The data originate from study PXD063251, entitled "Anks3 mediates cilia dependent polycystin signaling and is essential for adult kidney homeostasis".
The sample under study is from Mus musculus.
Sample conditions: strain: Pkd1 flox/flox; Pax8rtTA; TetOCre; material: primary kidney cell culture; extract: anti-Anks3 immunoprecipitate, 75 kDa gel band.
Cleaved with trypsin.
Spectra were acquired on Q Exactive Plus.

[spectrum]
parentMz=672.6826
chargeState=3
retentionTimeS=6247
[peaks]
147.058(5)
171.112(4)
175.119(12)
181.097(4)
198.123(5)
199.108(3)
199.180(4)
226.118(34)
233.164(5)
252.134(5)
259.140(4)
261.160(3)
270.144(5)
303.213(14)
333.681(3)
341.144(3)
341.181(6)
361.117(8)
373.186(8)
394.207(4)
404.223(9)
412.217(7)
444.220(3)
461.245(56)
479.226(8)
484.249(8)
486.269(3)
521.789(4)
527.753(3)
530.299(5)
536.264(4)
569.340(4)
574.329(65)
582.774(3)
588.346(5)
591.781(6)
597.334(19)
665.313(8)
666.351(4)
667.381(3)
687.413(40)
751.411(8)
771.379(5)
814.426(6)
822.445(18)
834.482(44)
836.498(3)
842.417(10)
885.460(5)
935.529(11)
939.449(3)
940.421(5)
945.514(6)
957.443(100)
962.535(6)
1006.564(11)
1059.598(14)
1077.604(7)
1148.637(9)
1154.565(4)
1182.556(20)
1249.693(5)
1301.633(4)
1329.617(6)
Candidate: RPTEIC[Propionamide]ADPQFIIGGATR (confidence 0.90)
Modifications: propionamide on C6
Monoisotopic mass: 2015.0258 Da
Matched intensity: 79%
Observed mass: 2015.026 Da
Order taken from the database: R1-E4, G15-T17
Annotated peaks: 175.119: y1 +R, 404.223: y4 +GAT, 461.245: y5 +G, 574.329: y6 +I, 687.413: y7 +I, 834.482: y8 +F, 962.535: y9 +Q, 1059.598: y10 +P, 530.299: y10 2+, 484.249: b4, 597.334: b5 +I, 771.379: b6 +C[Propionamide], 842.417: b7 +A, 957.443: b8 +D, 479.226: b8 2+, 527.753: b9 2+ +P, 1182.556: b10 +Q, 591.781: b10 2+, 1329.617: b11 +F, 665.313: b11 2+, 259.140: y2-NH3, 444.220: y5-NH3, 945.514: y9-NH3, 521.789: y10-NH3 2+, 940.421: b8-NH3, 582.774: b10-H2O 2+, 569.340: a5, 814.426: a7, 1154.565: a10, 1301.633: a11, 171.112: IG internal, 181.097: PT-H2O internal, 198.123: PQ-CO internal, 199.108: PT internal, 226.118: PQ internal, 233.164: FI-CO internal, 261.160: FI internal, 341.144: DPQ internal, 361.117: C[Propionamide]AD internal, 373.186: PQF internal, 486.269: PQFI internal